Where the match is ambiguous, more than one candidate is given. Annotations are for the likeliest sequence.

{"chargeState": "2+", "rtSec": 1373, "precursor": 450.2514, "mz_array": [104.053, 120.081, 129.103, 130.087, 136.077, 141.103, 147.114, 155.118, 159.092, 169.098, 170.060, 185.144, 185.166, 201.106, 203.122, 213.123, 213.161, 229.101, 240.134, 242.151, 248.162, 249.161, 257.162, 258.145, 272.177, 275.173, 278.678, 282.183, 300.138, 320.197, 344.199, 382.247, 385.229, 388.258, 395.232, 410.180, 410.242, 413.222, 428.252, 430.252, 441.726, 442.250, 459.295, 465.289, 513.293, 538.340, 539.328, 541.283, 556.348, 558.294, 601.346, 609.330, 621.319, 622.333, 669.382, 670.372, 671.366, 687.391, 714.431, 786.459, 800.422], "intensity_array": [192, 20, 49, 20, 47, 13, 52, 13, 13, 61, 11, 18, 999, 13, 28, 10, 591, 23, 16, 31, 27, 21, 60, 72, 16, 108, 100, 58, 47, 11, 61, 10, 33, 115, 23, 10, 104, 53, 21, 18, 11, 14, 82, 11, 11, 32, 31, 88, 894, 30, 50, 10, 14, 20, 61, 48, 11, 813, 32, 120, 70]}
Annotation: {"120.081": "F immonium", "129.103": "y(1)-H2O", "130.087": "y(1)-NH3", "136.077": "Y immonium", "147.114": "y(1)", "185.166": "a(2)", "213.161": "b(2)", "248.162": "y(2)", "395.232": "y(3)", "558.294": "y(4)", "800.422": "y(6)"}
Hits:
- VLEYFTK | 99%
Mods: none | Theoretical neutral mass: 898.4800 Da | Mass error: +9.1 ppm | Share of listed intensity explained: 34% | Protein match: Macrolide ABC transporter ATP-binding protein (C3Y92_01710, A0A4P6HI40) | Residues: 193-199 | Measured neutral mass: 898.488 Da | Residues whose order the peaks leave open: none
Probably co-isolated: LVMPALQK/2 at m/z 450.28, with y(2) 275.173, y(3) 388.258, y(4) 459.295, y(5) 556.348, y(6) 687.391, y(7) 786.459

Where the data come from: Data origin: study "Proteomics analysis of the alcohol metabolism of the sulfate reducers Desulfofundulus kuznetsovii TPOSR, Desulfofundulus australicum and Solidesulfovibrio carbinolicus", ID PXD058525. The sample: material: cells; genotype: wild type; treatment: electron donor: ethanol; dose: 20 mM; medium: sulfate basal medium with cobalt and vitamin B12; time: mid-exponential phase. Digestion: trypsin. Instrument = Orbitrap Exploris 480; fragmentation = HCD.